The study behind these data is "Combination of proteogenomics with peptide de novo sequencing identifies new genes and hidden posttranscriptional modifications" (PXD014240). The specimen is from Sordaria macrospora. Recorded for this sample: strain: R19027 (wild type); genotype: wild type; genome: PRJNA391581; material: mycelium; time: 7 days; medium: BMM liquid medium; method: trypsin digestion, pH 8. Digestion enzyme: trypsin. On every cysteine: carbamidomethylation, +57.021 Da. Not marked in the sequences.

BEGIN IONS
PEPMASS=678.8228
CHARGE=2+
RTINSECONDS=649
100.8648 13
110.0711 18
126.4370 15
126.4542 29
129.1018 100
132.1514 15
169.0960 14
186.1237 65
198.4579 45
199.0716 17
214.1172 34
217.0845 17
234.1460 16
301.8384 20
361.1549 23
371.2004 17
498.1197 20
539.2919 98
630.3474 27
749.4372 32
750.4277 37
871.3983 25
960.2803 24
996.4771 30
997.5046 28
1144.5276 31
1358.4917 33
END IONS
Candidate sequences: {"NVM[Oxidation]CSPLPAHSK": "99%"}
Calculated mass: 1355.6326 Da | Matched intensity: 51% | Bonds covered: 6 of 11 | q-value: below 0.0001
Peak labels:
* 110.0711 = Imm-H
* 129.1018 = y1-H2O
* 186.1237 = a2
* 214.1172 = b2
* 234.1460 = y2
* 361.1549 = b3
* 371.2004 = y3
* 539.2919 = y5
* 749.4372 = y7
* 996.4771 = y9